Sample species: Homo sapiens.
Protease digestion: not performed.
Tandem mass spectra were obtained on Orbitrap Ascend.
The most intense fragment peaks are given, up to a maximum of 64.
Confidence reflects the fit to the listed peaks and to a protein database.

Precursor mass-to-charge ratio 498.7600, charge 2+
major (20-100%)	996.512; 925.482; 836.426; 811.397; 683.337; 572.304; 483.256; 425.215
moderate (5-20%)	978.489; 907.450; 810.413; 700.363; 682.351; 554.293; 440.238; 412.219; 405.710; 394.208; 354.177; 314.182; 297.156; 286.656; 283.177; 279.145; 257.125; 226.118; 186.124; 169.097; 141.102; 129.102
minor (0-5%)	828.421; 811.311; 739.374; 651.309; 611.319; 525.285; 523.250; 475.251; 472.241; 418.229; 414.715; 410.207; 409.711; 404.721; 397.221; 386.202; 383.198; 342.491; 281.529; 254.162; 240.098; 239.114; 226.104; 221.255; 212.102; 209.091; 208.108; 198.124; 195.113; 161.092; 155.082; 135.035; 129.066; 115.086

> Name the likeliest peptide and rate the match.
{"APQQPGKEAA": "99%"}

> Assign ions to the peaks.
ion	m/z
y6	572.304
y9	925.482
parent	996.512
b4	425.215
b8	836.426
internal PGKEA	483.256
y8-NH3	811.397
y7-NH3	683.337
internal PQ	226.118
internal PGK	283.177
internal PQQ	354.177
a2	141.102
internal PGKE	412.219
y7-H2O	682.351
y8-H2O^2	405.710
y6^2	286.656
b2	169.097
y8-H2O	810.413
internal QQ	257.125
b3	297.156
b3-H2O	279.145
y7	700.363
y6-H2O	554.293
internal GK	186.124
y8^2	414.715
y8	828.421
internal GKEA	386.202
b8-NH3^2	410.207
y2	161.092
y4	418.229
y5	475.251
internal PQ-CO	198.124
b8-H2O^2	409.711
a4	397.221
internal PG	155.082

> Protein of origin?
Msx2-interacting protein (SPEN, Q96T58), residues 3225 to 3234.